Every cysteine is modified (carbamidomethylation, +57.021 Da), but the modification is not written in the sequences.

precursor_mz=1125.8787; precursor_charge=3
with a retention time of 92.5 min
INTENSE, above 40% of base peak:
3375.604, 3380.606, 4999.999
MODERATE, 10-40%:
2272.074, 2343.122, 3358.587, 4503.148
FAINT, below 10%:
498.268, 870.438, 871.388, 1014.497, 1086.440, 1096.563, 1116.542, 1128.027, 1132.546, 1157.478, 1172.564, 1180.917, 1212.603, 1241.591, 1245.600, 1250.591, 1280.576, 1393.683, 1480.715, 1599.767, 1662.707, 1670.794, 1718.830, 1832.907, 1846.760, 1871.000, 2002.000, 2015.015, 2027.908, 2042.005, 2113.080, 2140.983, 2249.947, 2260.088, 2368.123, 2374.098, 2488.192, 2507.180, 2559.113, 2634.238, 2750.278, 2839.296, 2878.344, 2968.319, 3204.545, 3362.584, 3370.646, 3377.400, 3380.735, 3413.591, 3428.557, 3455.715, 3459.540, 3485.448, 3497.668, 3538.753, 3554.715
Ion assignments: 2042.005 = y19 | 2260.088 = y21 +AM[+15.9949] | 2488.192 = y23 +LD | 2750.278 = y25 +DF | 2878.344 = y26 +Q | 3204.545 = y29 +LNV | 498.268 = b5 | 1116.542 = b10 | 871.388 = b8-NH3 | 3375.604 = parent
Top hit: GNLNVQDFLDAM[+15.9949]NQFTATVNGANDNIAHQVK, 0.60; alternatively something else, 0.40
Precursor neutral mass: 3374.614 Da

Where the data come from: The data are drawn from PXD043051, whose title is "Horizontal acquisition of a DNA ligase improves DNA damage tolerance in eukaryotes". Organism(s): Adineta vaga. Protease: trypsin. Source instrument: timsTOF Pro.